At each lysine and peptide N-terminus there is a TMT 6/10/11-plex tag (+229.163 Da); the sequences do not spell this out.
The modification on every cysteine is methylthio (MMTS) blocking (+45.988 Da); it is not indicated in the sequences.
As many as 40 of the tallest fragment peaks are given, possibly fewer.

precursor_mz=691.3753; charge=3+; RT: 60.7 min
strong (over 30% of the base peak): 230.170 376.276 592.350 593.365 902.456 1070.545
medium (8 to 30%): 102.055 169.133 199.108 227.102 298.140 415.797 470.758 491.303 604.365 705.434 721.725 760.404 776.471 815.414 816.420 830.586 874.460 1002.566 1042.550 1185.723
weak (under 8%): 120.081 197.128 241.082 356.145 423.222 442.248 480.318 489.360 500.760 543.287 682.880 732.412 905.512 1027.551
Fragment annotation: 376.276 (y1 +K), 491.303 (y2 +D), 592.350 (y3 +T), 705.434 (y4 +I), 776.471 (y5 +A), 905.512 (y6 +E), 1002.566 (y7 +P), 604.365 (b3 +FNI), 902.456 (b7), 1070.545 (b9 +PA), 874.460 (a7), 1042.550 (a9), 199.108 (int(PE-CO)), 227.102 (int(PE)), 298.140 (int(ISN[Ammonia-loss])), 102.055 (imm. E), 120.081 (imm. F), 230.170 (tag ion)
Likeliest peptide: FNISN[Ammonia-loss]GGPAPEAITDK [0.70]

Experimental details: Sample source (organism): Mus musculus. Recorded for this sample: strain: C57BL/6J; material: quadriceps muscle; extract: TiO2 phosphopeptide enrichment (acetyl-lysine flow-through); sex: male; mixed groups: young, aged, aged + Corylin, pooled reference. Peptides were produced with trypsin as the protease. Instrument for these spectra: Orbitrap Fusion Lumos.